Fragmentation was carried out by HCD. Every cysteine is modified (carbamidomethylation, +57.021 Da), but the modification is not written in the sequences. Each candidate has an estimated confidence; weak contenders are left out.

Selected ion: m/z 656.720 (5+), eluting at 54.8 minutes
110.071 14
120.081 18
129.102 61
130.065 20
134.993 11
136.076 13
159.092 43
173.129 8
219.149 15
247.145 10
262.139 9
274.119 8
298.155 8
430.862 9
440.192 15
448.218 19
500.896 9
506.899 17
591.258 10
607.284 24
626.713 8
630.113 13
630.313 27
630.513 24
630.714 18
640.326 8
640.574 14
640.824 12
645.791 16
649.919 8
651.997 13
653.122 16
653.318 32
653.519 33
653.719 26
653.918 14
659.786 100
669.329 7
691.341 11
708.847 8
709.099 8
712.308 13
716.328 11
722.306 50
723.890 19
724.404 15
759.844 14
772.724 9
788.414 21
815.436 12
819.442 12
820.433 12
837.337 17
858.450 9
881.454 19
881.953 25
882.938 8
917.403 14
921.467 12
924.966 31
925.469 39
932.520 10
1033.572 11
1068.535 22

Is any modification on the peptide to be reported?
None to report.

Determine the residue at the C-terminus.
Residue: aspartate (D).

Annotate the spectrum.
110.071 (Imm-H), 120.081 (Imm-F), 159.092 (Imm-W), 262.139 (y2), 274.119 (internal-SW), 440.192 (b11+++), 448.218 (y3), 506.899 (b13+++), 591.258 (b10++), 607.284 (b5), 653.122 (precursor-H2O^5), 653.318 (precursor-NH3^5), 653.519 (precursor-NH3^5 M+1), 653.719 (precursor-NH3^5 M+2), 653.918 (precursor-NH3^5 M+3), 659.786 (b11++), 691.341 (y5), 716.328 (b12++), 722.306 (b6), 723.890 (y11++), 759.844 (b13++), 788.414 (y12++), 819.442 (y6), 837.337 (b7), 881.454 (y13++), 881.953 (y13++ M+1), 917.403 (b15++), 924.966 (y14++), 925.469 (y14++ M+1), 932.520 (y7), 1033.572 (y8)

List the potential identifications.
SRFTDDDKTDHLSWEWNLTIKKDWKD [secure, 99%]